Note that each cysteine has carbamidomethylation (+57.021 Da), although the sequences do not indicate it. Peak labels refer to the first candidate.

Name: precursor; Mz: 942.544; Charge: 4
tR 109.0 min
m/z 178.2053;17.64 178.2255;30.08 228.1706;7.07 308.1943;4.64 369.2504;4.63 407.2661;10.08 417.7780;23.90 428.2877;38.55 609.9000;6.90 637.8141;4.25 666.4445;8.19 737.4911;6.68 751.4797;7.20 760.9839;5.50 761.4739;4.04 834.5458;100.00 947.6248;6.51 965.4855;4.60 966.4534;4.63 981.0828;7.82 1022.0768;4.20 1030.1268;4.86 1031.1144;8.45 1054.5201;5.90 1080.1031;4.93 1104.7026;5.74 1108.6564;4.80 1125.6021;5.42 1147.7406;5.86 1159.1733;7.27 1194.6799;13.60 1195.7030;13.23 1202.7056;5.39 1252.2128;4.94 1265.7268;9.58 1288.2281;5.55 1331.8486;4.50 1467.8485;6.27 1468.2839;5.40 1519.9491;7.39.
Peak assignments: 228.1706 b2 | 308.1943 b3-NH3 | 369.2504 y7²⁺ | 407.2661 internal-PPLV | 417.7780 y8²⁺ | 428.2877 y4 | 609.9000 b11²⁺ | 666.4445 b12²⁺ | 737.4911 y7 | 751.4797 b14-H2O²⁺ | 834.5458 y8 | 947.6248 y9 | 1030.1268 b19²⁺ | 1147.7406 b10 | 1194.6799 y11 | 1265.7268 y12 | 1519.9491 b14
Best candidate: VKPIVAK[GG]LIAALSTPSQQVQESVASCLPPLVPAIK [80%]; alternatively VK[GG]PIVAKLIAALSTPSQQVQESVASCLPPLVPAIK [10%]
The peaks do not settle the modification site.
Taxon: Homo sapiens | Observed mass: 3766.147 Da

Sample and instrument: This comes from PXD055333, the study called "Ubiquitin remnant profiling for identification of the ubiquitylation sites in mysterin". Sample source (organism): Homo sapiens. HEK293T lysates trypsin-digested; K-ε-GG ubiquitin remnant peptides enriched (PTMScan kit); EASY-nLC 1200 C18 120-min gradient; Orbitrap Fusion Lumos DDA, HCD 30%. The sample: strain: HEK293T; material: cells; genotype: mysterin RING finger mutant (H4014N) overexpression; extract: K-ε-GG ubiquitin remnant peptide enrichment. The digestion used trypsin. Mass spectrometer Orbitrap Fusion Lumos, fragmentation HCD.